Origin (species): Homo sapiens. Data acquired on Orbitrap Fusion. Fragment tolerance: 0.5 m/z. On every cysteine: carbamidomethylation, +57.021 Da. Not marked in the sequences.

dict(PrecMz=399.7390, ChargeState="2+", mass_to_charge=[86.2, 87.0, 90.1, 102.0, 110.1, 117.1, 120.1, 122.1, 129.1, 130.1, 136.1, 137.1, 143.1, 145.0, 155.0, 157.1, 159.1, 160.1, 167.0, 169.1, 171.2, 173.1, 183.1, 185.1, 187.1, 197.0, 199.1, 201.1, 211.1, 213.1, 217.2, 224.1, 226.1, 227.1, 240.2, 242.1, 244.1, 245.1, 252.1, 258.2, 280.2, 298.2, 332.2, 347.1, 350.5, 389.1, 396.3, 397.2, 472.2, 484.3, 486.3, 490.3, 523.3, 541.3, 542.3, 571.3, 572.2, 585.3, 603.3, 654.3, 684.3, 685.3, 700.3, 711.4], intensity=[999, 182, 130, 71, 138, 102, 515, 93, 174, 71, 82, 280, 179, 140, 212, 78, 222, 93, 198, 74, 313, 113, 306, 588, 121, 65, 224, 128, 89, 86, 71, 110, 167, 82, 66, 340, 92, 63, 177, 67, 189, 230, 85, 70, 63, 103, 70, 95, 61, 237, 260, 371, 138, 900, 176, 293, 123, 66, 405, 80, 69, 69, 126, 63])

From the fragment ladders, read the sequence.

The precursor, m/z 399.7390 with charge state 2+, has neutral mass 797.463 Da.

y series, C-terminal residue first, counted from water plus a proton (19.018):
y 185.1: +166.1 = a gap that this step does not resolve
y 298.2: +113.1 = L/I
y 397.2: +99.0 = V
y 484.3: +87.1 = S
y 541.3: +57.0 = G
y 654.3: +113.0 = L/I
y 711.4: +57.1 = G
Delta mass, final y ion to intact peptide (MH+): 87.1 = S

For the b series, read from the N-terminus and start from a proton (1.007):
b2 145.0: +144.0 = possibly G + S (order not shown)
b3 258.2: +113.2 = L/I

These steps get as far as SGLGSVL[gap 166.1], leaving the gaps open. Leu and Ile weigh the same, so both are written L.

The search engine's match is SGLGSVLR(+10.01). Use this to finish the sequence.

166.1 Da is R(+10.01), whose residues add up to 166.109.
Whole peptide: calculated 797.463 Da, measured 797.463.

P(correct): 99%
Explained peaks: 86.2 imm. L/I | 117.1 a2 | 145.0 b2 | 167.0 y1-H2O | 185.1 y1 | 240.2 b3-H2O | 258.2 b3 | 280.2 y2-H2O | 298.2 y2 | 397.2 y3 | 484.3 y4 | 523.3 y5-H2O | 541.3 y5 | 542.3 y5 isotope | 654.3 y6 | 711.4 y7